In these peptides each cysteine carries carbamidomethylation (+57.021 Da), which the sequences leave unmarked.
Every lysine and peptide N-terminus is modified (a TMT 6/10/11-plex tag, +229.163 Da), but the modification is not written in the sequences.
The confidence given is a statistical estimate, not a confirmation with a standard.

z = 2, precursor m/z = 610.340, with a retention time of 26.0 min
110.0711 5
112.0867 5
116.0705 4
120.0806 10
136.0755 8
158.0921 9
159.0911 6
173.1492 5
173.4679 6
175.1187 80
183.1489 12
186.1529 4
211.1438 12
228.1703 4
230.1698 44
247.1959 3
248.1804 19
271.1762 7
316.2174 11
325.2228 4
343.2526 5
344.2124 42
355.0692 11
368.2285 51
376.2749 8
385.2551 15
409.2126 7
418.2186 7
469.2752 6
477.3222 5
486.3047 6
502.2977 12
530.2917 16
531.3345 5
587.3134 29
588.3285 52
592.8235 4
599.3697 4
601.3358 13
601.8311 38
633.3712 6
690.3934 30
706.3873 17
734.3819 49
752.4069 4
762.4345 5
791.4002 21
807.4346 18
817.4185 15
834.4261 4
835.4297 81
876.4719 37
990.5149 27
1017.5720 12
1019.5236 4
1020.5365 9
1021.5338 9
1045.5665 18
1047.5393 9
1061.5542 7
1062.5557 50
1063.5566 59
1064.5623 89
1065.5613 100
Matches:
1. NWGFTPLR, very high
PTMs: only the fixed ones
Molecular formula: C55[13C]4H87N14[15N]O13
Calculated monoisotopic mass: 1218.6712 Da
Intensity explained: 56%
Backbone bonds with an ion: 6 of 7
Species: Chaetomium thermophilum
Precursor neutral mass: 1218.665 Da
Residues the ladder does not order: P6-L7
Peak labels: 175.1187 (y1); 385.2551 (y3); 486.3047 (y4); 633.3712 (y5); 690.3934 (y6); 876.4719 (y7); 344.2124 (b1); 530.2917 (b2); 587.3134 (b3); 734.3819 (b4); 835.4297 (b5); 1045.5665 (b7); 158.0921 (y1-NH3); 271.1762 (y2-NH3); 368.2285 (y3-NH3); 469.2752 (y4-NH3); 817.4185 (b5-H2O); 316.2174 (a1); 502.2977 (a2); 706.3873 (a4); 807.4346 (a5); 1017.5720 (a7); 601.3358 (precursor-H2O²⁺); 601.8311 (precursor-NH3²⁺); 183.1489 (internal-PL-CO); 211.1438 (internal-PL); 112.0867 (imm(R-NH3)); 120.0806 (imm(F)); 159.0911 (imm(W)); 230.1698 (intact tag)

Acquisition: Biological source: Thermochaetoides thermophila. Experimental condition: strain: CGMCC 3.17990; material: mycelium; medium: CCM medium; time: 3 days growth; temperature: 30, 50 and 55 °C mixed in one TMT set; fraction: 18. Digestion protease: trypsin. Fragmentation was carried out by HCD, with Q Exactive Plus as the instrument.